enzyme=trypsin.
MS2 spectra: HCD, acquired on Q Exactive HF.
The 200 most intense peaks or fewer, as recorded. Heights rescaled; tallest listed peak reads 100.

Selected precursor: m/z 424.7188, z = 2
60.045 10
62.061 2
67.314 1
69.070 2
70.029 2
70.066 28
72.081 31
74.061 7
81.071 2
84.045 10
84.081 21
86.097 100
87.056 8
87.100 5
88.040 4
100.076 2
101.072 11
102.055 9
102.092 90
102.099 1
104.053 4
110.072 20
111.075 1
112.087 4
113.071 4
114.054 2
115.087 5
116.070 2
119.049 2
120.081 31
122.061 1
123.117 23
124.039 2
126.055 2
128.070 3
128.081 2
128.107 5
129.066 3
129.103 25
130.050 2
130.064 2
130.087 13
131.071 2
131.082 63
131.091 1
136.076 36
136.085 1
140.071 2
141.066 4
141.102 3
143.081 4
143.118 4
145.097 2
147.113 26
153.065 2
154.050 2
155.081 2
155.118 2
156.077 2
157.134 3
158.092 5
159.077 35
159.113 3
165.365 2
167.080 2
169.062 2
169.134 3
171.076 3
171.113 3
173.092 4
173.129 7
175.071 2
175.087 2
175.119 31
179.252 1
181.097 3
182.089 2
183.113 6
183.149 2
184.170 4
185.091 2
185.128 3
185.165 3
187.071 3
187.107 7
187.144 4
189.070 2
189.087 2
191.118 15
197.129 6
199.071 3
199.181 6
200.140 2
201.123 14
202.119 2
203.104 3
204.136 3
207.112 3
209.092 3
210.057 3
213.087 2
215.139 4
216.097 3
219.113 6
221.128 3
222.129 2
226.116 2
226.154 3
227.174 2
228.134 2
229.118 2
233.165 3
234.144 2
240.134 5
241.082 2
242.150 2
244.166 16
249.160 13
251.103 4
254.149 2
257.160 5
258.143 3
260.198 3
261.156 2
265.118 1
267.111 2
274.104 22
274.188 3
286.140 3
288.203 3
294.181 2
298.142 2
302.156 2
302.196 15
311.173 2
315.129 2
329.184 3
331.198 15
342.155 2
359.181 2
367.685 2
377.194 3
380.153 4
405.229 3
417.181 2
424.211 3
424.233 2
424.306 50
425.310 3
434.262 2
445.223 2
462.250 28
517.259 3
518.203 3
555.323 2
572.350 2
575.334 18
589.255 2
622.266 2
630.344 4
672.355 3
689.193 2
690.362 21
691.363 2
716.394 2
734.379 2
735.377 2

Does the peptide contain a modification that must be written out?
Modifications to report: none.

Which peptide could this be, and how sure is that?
SADLGMVR [99%]

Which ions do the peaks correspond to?
ion	m/z
a1	60.045
Imm-V	72.081
Imm-L/I	86.097
Imm-L/I M+1	87.100
Imm-D	88.040
Imm-M	104.053
Imm-R-17	112.087
a2	131.082
b2-18	141.066
y1-17	158.092
b2	159.077
y1	175.119
y2-17	257.160
b3	274.104
y2	274.188
internal DLG	286.140
internal LGM	302.156
y3	405.229
internal DLGM	417.181
y4-17	445.223
y4	462.250
y5	575.334
y6-18	672.355
y6	690.362
y6 M+1	691.363